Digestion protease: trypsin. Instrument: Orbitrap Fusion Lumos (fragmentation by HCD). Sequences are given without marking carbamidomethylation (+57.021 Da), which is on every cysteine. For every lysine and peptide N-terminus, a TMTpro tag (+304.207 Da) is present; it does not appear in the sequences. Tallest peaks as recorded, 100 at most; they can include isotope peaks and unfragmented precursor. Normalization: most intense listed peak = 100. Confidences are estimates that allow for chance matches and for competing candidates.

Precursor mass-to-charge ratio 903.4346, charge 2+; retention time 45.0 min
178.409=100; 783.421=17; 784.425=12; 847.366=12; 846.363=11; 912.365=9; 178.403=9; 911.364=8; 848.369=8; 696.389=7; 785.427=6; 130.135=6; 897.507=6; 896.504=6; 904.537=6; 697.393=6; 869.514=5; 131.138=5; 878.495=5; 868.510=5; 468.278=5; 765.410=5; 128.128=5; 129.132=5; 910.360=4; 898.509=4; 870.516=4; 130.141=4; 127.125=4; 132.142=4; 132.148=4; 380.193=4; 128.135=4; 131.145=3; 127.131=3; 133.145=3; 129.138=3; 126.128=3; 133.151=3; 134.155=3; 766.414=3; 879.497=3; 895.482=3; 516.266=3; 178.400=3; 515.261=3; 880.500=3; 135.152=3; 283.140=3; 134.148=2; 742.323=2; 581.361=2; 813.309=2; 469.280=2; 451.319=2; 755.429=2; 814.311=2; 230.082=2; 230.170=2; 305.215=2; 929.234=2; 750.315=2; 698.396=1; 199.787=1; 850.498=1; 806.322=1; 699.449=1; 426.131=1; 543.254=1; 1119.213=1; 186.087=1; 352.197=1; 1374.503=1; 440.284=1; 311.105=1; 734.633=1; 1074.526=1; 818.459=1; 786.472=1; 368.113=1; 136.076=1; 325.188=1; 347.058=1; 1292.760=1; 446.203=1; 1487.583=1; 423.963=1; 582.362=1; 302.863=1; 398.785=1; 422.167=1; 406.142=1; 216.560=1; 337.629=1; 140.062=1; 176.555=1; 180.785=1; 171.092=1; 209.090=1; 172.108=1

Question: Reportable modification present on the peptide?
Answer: Yes. Mods: oxidation on M11.

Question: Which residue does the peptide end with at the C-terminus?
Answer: It is serine (S).

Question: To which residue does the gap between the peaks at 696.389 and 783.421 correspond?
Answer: The gap amounts to 87.032; the matching residue is serine (S) at residue mass 87.032.

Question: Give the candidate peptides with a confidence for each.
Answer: YLDSIPPGQYM[Oxidation]DS
Probability correct: 95%
Alternative assignments: none close

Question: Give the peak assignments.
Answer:
126.128,reporter ion
127.125,reporter ion
127.131,reporter ion
128.128,reporter ion
128.135,reporter ion
129.132,reporter ion
129.138,reporter ion
130.135,reporter ion
130.141,reporter ion
131.138,reporter ion
131.145,reporter ion
132.142,reporter ion
132.148,reporter ion
133.145,reporter ion
133.151,reporter ion
134.148,reporter ion
134.155,reporter ion
135.152,reporter ion
136.076,Y immonium
283.140,internal PGQ
305.215,tag ion
368.113,y3
380.193,internal PPGQ
426.131,internal YM[Oxidation]D
440.284,a1
446.203,internal PGQY
468.278,b1
469.280,b1 isotope
543.254,internal PPGQY
581.361,b2
582.362,b2 isotope
696.389,b3
697.393,b3 isotope
698.396,b3 2nd isotope
755.429,a4
765.410,b4-H2O
766.414,b4-H2O isotope
783.421,b4
784.425,b4 isotope
785.427,b4 2nd isotope
813.309,y7
814.311,y7 isotope
846.363,y8-CH4SO
868.510,a5
869.514,a5 isotope
870.516,a5 2nd isotope
878.495,b5-H2O
879.497,b5-H2O isotope
880.500,b5-H2O 2nd isotope
896.504,b5
897.507,b5 isotope
898.509,b5 2nd isotope
910.360,y8

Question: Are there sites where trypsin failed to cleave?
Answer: None were missed.

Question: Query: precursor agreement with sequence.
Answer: Computed m/z 903.4330, giving +1.8 ppm error.